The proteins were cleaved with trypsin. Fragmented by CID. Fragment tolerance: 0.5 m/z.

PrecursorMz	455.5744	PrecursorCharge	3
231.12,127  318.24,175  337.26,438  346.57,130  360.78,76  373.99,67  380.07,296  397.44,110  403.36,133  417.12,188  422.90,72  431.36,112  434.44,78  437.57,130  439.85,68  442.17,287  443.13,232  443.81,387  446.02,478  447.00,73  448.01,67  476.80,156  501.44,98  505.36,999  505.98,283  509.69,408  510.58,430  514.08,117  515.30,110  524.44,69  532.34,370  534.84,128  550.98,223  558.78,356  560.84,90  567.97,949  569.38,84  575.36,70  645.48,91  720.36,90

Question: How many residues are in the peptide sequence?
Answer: 12 residues in total.

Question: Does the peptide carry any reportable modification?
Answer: Yes, it bears oxidation on M4.

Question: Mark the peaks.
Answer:
| m/z | ion |
|---|---|
| 318.24 | y(3) +GNK |
| 431.36 | y(4) +L |
| 532.34 | y(5) +T |
| 645.48 | y(6) +L |
| 510.58 | y(9)++ +M(+15.99)KV |
| 567.97 | y(10)++ +D |
| 231.12 | b(2) +TE |
| 720.36 | b(6) |
| 360.78 | b(6)++ |
| 417.12 | b(7)++ +L |
| 524.44 | b(9)++ +TL |

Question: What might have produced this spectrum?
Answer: TEDM(+15.99)KVLTLGNK
P(correct): 99%

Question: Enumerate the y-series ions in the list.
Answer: y3, y4, y5, y6, y9 and y10.

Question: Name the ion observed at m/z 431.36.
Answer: Ion: y(4). m/z: 431.36. Corresponds to the last 4 residues (LGNK), charge 1+.

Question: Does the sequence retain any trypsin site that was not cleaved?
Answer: Yes, 1; the enzyme did not cut after K5.

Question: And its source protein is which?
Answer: Cytochrome b-c1 complex subunit 2, mitochondrial (A0A8W8MH45), residues 27 to 38; the same sequence is also encoded elsewhere (other genes: 2).